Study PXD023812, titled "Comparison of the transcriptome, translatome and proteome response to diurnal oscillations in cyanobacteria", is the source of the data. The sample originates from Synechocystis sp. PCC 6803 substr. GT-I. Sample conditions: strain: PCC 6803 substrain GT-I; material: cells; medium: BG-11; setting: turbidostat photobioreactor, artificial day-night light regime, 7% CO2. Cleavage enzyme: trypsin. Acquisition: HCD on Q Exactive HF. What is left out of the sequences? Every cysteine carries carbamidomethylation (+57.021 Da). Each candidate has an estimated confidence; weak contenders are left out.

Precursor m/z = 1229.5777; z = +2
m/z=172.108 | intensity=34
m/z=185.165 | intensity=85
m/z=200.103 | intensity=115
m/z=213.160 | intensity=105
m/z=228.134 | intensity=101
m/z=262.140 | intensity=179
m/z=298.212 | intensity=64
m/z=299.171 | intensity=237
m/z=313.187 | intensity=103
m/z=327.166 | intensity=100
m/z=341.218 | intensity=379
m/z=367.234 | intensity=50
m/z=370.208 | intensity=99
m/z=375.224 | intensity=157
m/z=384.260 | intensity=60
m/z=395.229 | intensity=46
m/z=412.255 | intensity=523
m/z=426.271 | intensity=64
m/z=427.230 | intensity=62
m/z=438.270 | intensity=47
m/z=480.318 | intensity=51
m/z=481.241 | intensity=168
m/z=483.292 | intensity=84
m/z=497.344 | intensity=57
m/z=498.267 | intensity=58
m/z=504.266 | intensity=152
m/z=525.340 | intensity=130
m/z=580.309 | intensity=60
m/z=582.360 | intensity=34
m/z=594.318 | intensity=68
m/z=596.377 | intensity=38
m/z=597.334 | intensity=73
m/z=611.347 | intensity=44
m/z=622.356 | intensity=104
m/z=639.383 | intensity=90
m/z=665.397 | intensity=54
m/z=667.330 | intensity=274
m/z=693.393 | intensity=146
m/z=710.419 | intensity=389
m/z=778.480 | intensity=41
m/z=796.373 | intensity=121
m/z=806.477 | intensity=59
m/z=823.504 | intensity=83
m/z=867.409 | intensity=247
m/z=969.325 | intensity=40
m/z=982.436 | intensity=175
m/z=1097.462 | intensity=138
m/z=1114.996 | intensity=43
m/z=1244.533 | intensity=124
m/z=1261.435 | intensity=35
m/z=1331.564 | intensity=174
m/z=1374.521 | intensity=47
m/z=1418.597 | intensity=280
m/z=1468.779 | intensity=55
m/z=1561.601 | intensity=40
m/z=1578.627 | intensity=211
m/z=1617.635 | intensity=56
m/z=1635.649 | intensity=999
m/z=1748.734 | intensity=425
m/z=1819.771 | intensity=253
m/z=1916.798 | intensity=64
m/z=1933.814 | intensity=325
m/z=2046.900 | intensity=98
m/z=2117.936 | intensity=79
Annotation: 262.140 = y2, 375.224 = y3, 504.266 = y4, 667.330 = y5, 796.373 = y6, 867.409 = y7, 982.436 = y8, 1097.462 = y9, 1244.533 = y10, 1331.564 = y11, 1418.597 = y12, 1578.627 = y13, 1635.649 = y14, 1748.734 = y15, 1819.771 = y16, 1933.814 = y17, 2046.900 = y18, 2117.936 = y19, 213.160 = b2, 341.218 = b3, 412.255 = b4, 525.340 = b5, 639.383 = b6, 710.419 = b7, 823.504 = b8, 1561.601 = y13-NH3, 1617.635 = y14-H2O, 1916.798 = y17-NH3, 1114.996 = y20-NH3^2, 395.229 = b4-NH3, 622.356 = b6-NH3, 693.393 = b7-NH3, 806.477 = b8-NH3, 185.165 = a2, 384.260 = a4, 497.344 = a5, 172.108 = internal QA-CO, 200.103 = internal QA, 228.134 = internal VQ, 299.171 = internal VQA, 313.187 = internal QAL, 370.208 = internal ALNA, 427.230 = internal QALN
Best candidate: IVQALNALGCSSFDDAEYEIDK
Match confidence: 99%
Formula: C106H164N26O39S
Calculated monoisotopic mass: 2457.1370 Da
Error: +1.6 ppm
Explained intensity: 86%
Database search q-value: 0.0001
From protein: Ssr1853 protein (ssr1853, P72639)
Protein's organism: Synechocystis sp.
Precursor neutral mass: 2457.141 Da
Order taken from the database: I1-V2, D21-K22